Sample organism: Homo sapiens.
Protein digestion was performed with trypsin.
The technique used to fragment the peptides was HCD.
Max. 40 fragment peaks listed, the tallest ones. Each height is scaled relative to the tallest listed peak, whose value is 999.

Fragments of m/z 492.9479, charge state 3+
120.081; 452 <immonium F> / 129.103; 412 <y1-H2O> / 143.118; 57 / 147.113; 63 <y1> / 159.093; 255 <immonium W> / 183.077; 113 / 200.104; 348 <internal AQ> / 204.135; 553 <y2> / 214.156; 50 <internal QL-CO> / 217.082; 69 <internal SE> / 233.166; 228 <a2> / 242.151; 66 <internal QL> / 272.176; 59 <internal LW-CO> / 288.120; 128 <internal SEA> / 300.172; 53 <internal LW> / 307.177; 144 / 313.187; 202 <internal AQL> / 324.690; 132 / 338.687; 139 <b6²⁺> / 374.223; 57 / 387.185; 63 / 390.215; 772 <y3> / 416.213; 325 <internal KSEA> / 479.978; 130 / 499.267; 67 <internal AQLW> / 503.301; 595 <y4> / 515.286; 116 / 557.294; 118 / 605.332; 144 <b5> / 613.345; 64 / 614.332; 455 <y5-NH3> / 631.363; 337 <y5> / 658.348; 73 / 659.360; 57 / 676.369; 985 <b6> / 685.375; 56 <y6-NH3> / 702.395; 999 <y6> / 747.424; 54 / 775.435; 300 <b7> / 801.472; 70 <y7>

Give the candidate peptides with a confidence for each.
#1 FLKSEAVAQLWGK, 99%

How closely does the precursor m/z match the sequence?
The error is +5.6 ppm relative to the theoretical m/z of 492.9452.